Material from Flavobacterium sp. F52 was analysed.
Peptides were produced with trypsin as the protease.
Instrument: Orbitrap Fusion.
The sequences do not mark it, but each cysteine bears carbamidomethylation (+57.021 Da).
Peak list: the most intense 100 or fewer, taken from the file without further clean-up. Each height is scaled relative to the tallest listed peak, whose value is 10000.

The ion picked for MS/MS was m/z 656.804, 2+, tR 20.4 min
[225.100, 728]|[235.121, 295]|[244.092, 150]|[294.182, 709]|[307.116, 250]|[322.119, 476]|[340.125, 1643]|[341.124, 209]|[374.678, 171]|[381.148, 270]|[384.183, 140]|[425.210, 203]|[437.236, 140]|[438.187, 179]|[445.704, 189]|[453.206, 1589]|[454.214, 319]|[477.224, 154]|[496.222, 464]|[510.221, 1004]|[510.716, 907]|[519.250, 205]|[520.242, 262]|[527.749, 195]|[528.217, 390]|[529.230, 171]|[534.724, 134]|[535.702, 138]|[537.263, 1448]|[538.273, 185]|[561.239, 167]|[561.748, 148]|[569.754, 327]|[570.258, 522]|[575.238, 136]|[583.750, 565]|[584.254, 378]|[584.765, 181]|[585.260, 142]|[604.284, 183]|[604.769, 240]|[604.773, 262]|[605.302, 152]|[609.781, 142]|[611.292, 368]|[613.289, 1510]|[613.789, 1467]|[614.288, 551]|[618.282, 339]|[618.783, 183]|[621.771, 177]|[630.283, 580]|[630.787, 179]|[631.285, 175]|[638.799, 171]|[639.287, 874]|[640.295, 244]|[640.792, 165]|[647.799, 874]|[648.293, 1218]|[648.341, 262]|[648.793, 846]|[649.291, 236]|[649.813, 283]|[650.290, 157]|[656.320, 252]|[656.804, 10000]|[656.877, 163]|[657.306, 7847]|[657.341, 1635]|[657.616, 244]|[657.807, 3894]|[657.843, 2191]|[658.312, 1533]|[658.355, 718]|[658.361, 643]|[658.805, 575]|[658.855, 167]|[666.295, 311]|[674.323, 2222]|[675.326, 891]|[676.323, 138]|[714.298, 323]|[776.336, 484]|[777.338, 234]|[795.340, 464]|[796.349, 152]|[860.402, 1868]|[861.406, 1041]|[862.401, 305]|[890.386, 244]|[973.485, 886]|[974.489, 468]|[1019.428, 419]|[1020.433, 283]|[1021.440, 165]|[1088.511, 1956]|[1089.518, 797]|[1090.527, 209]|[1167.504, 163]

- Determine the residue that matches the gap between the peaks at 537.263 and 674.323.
  A difference of 137.060 is observed; it matches histidine (H), residue mass 137.059.

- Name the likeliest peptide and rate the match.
  SHDLWHNEFK, confident, 99%

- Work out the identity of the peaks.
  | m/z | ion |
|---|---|
| 294.182 | y(2) |
| 537.263 | y(4) |
| 674.323 | y(5) |
| 860.402 | y(6) |
| 973.485 | y(7) |
| 1088.511 | y(8) |
| 613.289 | y(9)(2+) |
| 225.100 | b(2) |
| 340.125 | b(3) |
| 453.206 | b(4) |
| 639.287 | b(5) |
| 776.336 | b(6) |
| 890.386 | b(7) |
| 445.704 | b(7)(2+) |
| 1019.428 | b(8) |
| 510.221 | b(8)(2+) |
| 583.750 | b(9)(2+) |
| 519.250 | y(4)-18 |
| 520.242 | y(4)-17 |
| 604.284 | y(9)-18(2+) |
| 604.773 | y(9)-17(2+) |
| 322.119 | b(3)-18 |
| 575.238 | b(9)-17(2+) |
| 425.210 | a(4) |
| 611.292 | a(5) |
| 647.799 | precursor-18(2+) |
| 648.293 | precursor-17(2+) |
| 656.804 | precursor(2+) |
| 244.092 | internal NE |
| 381.148 | internal HNE |
| 438.187 | internal WHN |
| 528.217 | internal HNEF |
| 454.214 | b(4) iso1 |
| 584.254 | b(9)(2+) iso1 |
| 613.789 | y(9)(2+) iso1 |
| 614.288 | y(9)(2+) iso2 |
| 640.295 | b(5) iso1 |
| 648.793 | precursor-17(2+) iso1 |
| 649.291 | precursor-17(2+) iso2 |
| 657.306 | precursor(2+) iso1 |
| 657.807 | precursor(2+) iso2 |
| 658.312 | precursor(2+) iso3 |
| 675.326 | y(5) iso1 |
| 777.338 | b(6) iso1 |
| 861.406 | y(6) iso1 |
| 974.489 | y(7) iso1 |
| 1020.433 | b(8) iso1 |
| 1021.440 | b(8) iso2 |
| 1089.518 | y(8) iso1 |
| 1090.527 | y(8) iso2 |

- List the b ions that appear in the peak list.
  b2, b3, b4, b5, b6, b7, b8 and b9.

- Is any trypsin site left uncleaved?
  None.

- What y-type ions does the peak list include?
  y2, y4, y5, y6, y7, y8 and y9.

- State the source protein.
  Acetolactate synthase (NU08_2231, A0A444VYF4, Flavobacterium anhuiense), residues 337 to 346; it is shared, with other genes numbering 2.